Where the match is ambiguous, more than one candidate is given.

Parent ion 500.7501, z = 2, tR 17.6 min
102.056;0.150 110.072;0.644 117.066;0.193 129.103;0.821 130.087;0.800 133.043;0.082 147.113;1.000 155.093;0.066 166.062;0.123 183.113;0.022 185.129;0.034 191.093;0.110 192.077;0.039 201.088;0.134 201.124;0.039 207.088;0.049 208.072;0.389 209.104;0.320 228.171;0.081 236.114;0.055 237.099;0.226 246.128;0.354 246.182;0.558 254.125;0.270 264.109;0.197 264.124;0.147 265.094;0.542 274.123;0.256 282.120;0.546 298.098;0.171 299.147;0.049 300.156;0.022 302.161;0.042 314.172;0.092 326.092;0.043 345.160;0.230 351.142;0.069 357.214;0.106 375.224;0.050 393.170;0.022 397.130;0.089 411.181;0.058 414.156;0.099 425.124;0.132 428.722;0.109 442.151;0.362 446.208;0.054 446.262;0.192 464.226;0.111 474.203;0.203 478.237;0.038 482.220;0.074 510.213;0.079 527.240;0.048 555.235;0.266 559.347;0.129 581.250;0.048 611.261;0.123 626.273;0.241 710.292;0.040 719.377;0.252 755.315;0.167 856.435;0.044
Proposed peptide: [+57.0215]-SHC[+57.0215]IAEVK (probable, 90%)
Modified residues: carbamidomethylation on the N-terminus and carbamidomethylation on C3
Formula: C41H69N13O14S
Matched intensity: 75%
Backbone bonds with an ion: 7 of 7
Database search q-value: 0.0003
Taxon: Equus caballus
Observed mass: 999.486 Da
Residues the ladder does not order: none
What each peak is: 102.06 [immonium E], 110.07 [immonium H], 117.07 [a1], 129.10 [y1-H2O], 130.09 [y1-NH3], 133.04 [immonium C(cam)], 147.11 [y1], 185.13 [internal IA], 201.09 [internal AE], 228.17 [y2-H2O], 246.13 [internal C[+57.0215]I-CO], 246.18 [y2], 254.13 [a2], 264.11 [b2-H2O], 274.12 [internal C[+57.0215]I], 282.12 [b2], 298.10 [internal HC[+57.0215]], 300.16 [internal AEV], 314.17 [internal IAE], 345.16 [internal C[+57.0215]IA], 357.21 [y3-H2O], 375.22 [y3], 411.18 [internal HC[+57.0215]I], 414.16 [a3], 428.72 [y7(2+)], 442.15 [b3], 446.26 [y4], 474.20 [internal C[+57.0215]IAE], 482.22 [internal HC[+57.0215]IA], 527.24 [a4], 555.24 [b4], 559.35 [y5], 626.27 [b5], 719.38 [y6], 755.32 [b6], 856.44 [y7]

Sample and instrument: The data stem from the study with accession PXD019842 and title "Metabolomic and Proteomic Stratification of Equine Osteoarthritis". This sample is of Equus caballus origin. Recorded for this sample: material: synovial fluid; extract: native (no depletion). The protease used was trypsin. Spectrometer: Q Exactive.